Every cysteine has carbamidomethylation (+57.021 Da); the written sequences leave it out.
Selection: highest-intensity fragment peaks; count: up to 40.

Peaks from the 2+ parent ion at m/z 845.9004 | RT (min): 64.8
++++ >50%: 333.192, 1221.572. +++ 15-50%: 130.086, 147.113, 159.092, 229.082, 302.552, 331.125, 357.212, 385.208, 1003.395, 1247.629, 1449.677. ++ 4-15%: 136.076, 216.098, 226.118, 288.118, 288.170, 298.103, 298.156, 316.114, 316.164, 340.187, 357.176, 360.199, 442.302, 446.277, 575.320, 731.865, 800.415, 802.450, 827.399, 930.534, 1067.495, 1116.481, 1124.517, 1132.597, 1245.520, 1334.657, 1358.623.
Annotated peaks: 147.113 y1; 333.192 y2; 446.277 y3; 575.320 y4; 802.450 y6; 930.534 y7; 1132.597 y9; 1247.629 y10; 731.865 y12 2+; 229.082 b2; 316.114 b3; 1003.395 b9; 1116.481 b10; 1245.520 b11; 1358.623 b12; 130.086 y1-NH3; 316.164 y2-NH3; 298.103 b3-H2O; 288.118 a3; 216.098 internal SQ; 331.125 internal DSQ; 357.176 internal NIE; 159.092 imm W
First choice: (+42.01)-ADSQDSDKNIEIWK
Conf.: very high
Formula: C72H111N19O28 | Explained intensity: 57% | Bond coverage: 11 of 13 | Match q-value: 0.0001 | Order not shown by the fragments: A1-D2, S6-D7

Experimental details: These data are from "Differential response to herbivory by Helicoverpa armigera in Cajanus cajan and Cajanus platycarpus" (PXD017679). This one is from Cajanus cajan. Sample conditions: material: leaf. The protease here was trypsin. MS used: Q Exactive HF.